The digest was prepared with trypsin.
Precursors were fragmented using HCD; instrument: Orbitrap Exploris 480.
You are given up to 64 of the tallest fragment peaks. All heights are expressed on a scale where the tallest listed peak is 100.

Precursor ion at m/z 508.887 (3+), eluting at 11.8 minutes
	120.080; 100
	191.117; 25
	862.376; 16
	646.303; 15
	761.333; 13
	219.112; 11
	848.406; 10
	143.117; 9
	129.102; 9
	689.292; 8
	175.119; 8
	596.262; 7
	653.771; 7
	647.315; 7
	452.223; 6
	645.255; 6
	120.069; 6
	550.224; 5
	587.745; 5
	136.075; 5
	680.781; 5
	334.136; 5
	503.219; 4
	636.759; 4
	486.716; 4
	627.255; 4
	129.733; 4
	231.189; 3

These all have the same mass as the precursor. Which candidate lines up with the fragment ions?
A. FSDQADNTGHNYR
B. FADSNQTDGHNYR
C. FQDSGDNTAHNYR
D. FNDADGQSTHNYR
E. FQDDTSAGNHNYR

FADSNQTDGHNYR, labeled B.

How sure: 99%
Marked peaks: {"imm(F)": 120.080, "imm(Y)": 136.075, "y1": 175.119, "a2": 191.117, "b2": 219.112, "b3": 334.136, "y3": 452.223, "y8-H2O++": 486.716, "y10-NH3++": 587.745, "y10++": 596.262, "b6-H2O": 645.255, "y5": 646.303, "y11++": 653.771, "y12-NH3++": 680.781, "y12++": 689.292, "y6": 761.333, "y7": 862.376}